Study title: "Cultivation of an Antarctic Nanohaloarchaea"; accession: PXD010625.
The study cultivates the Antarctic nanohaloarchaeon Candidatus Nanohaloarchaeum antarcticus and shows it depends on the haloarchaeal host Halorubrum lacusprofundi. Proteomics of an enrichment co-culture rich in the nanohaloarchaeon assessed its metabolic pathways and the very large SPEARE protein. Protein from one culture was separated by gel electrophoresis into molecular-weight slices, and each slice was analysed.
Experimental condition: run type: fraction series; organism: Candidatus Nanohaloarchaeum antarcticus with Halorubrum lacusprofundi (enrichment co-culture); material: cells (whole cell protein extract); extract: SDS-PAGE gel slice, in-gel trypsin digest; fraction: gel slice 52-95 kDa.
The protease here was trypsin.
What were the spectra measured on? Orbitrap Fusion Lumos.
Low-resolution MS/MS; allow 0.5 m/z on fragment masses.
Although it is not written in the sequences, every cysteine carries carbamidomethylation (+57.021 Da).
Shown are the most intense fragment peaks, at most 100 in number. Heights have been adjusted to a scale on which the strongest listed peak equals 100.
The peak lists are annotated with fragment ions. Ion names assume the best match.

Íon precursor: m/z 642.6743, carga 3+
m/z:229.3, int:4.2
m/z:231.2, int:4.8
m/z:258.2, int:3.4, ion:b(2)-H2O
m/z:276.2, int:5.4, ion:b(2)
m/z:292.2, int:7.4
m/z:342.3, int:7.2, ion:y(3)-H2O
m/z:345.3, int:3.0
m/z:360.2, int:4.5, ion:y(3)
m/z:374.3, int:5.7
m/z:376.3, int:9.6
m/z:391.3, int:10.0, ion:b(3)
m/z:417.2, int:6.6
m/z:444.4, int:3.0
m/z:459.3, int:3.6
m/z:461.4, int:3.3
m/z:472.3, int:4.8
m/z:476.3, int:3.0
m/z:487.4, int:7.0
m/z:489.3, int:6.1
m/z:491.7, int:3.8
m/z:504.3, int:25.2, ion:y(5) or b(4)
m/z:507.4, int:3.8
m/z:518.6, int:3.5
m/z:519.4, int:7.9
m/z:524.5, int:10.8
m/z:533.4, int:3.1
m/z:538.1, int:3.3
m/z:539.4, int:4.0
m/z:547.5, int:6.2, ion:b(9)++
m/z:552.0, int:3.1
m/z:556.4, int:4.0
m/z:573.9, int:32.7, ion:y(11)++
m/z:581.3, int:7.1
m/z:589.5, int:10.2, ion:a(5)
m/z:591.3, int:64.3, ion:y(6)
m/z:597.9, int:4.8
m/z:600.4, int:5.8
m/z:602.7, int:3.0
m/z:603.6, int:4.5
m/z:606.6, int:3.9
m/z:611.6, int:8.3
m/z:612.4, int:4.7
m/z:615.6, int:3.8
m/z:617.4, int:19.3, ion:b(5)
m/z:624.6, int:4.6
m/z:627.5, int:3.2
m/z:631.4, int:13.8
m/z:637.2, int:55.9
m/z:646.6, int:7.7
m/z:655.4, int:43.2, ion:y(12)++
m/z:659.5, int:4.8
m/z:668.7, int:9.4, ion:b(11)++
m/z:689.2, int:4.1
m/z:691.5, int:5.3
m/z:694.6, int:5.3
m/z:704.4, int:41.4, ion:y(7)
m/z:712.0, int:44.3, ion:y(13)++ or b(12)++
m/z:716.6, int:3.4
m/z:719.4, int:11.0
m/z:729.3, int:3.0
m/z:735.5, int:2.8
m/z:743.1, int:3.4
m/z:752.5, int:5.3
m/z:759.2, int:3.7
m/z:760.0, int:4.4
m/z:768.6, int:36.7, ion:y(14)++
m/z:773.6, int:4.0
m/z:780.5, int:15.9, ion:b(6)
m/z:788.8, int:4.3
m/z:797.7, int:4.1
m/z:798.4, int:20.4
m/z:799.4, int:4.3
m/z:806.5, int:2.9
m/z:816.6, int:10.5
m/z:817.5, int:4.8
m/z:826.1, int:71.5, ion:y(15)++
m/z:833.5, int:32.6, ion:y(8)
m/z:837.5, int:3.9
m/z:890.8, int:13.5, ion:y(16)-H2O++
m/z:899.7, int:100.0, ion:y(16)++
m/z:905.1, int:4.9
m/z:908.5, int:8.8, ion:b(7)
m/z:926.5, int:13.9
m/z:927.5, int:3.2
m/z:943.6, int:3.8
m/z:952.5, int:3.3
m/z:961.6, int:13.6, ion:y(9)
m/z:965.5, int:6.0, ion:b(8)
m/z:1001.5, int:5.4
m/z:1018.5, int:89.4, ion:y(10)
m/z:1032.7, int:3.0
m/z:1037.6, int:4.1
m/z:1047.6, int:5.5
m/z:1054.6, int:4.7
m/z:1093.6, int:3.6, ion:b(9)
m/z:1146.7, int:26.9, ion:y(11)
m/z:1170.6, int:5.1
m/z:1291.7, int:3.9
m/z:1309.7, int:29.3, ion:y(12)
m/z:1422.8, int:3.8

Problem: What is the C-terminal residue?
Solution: Arginine, i.e. R.

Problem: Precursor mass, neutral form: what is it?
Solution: 1925.001 Da, found by subtracting 1.00728 from the m/z and multiplying the difference by 3.

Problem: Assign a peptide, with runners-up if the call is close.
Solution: KFDLIYKGQELSSGGQR (confidence 99%)

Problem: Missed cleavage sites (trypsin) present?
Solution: 2, namely after K1 and K7.

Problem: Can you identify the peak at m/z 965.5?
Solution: m/z 965.5: b(8), the first 8 residues (KFDLIYKG), charge 1+.

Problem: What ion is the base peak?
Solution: The peak at m/z 899.7 comes from y(16)++, that is, the last 16 residues (FDLIYKGQELSSGGQR), charge 2+.